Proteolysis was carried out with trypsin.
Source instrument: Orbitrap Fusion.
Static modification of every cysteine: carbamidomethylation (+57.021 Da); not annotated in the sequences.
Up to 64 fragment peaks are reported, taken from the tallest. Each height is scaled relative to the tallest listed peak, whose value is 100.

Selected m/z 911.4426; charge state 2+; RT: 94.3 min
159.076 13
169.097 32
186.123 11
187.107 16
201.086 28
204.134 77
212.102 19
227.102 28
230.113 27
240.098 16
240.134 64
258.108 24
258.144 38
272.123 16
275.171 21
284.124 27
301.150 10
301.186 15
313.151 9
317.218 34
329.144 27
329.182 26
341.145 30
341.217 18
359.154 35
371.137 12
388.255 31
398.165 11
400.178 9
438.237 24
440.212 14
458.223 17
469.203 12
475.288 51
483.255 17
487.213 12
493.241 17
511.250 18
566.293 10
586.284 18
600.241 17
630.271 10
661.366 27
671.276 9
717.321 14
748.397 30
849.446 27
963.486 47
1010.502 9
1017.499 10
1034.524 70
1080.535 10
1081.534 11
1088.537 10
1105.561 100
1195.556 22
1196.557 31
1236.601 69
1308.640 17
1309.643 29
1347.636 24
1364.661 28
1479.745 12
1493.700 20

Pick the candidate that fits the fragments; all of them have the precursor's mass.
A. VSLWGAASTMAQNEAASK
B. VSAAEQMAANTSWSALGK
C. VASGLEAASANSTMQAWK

B, that is, VSAAEQMAANTSWSALGK.

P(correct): 99%
Interpreted peaks: 159.076 (internal-SA), 169.097 (b2-H2O), 186.123 (y2-H2O), 187.107 (b2), 201.086 (internal-AE), 204.134 (y2), 230.113 (internal-SAA), 240.098 (internal-EQ-H2O), 240.134 (b3-H2O), 258.108 (internal-EQ), 258.144 (b3), 272.123 (internal-AAE), 301.186 (a4), 317.218 (y3), 329.144 (internal-AEQ), 329.182 (b4), 359.154 (internal-SAAE), 388.255 (y4), 440.212 (b5-H2O), 458.223 (b5), 475.288 (y5), 586.284 (b6), 661.366 (y6), 717.321 (b7), 748.397 (y7), 849.446 (y8), 963.486 (y9), 1017.499 (y10-NH3), 1034.524 (y10), 1088.537 (y11-NH3), 1105.561 (y11), 1236.601 (y12), 1347.636 (y13-NH3), 1364.661 (y13), 1493.700 (y14)
Probably co-isolated: GGPEGLLDADTNLQYAGK/2 at m/z 909.95, with 212.102 (b3), 275.171 (y3), 341.145 (b4), 398.165 (b5), 438.237 (y4), 511.250 (b6), 566.293 (y5), 1080.535 (y10), 1195.556 (y11), 1308.640 (y12)